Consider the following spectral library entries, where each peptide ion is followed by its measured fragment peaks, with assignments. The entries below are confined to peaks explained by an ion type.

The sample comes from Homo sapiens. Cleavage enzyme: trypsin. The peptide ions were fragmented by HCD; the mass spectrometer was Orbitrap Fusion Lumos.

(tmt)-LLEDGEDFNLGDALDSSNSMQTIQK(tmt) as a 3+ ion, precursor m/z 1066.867
1001.497|100 "b(7)"
504.334|92 "y(2)"
718.464|64 "y(4)"
376.275|61 "y(1)"
700.408|53 "b(4)"
1263.610|45 "b(9) 13C"
1262.608|43 "b(9)"
120.080|41 "F immonium"
617.418|39 "y(3)"
846.523|33 "y(5)"
886.469|33 "b(6)"
1148.568|31 "b(8)"
585.381|30 "b(3)"
230.169|29 "tag ion"
1064.595|22 "y(7)"
456.337|19 "b(2)"
977.564|16 "y(6)"
1178.639|16 "y(8)"
829.496|15 "y(5)-NH3"
343.255|15 "b(1)"
1376.700|14 "b(10) 13C"
1375.698|13 "b(10)"
487.308|12 "y(2)-NH3"
1468.732|12 "y(11) 13C"
1467.725|12 "y(11)"
757.422|11 "b(5)"
1353.716|10 "y(10) 13C"
1352.710|10 "y(10)"
286.139|10 "int LGD"
262.117|10 "int FN"
983.489|10 "b(7)-H2O"
1548.737|9 "b(12) 13C"
1547.743|9 "b(12)"
858.470|8 "a(6)"
315.259|6 "a(1)"
486.322|6 "y(2)-H2O"
1234.612|6 "a(9)"
202.082|6 "int SN"
357.178|5 "int LGDA"
1120.577|5 "a(8)"
244.093|5 "int GDA"
Probability correct: 0.99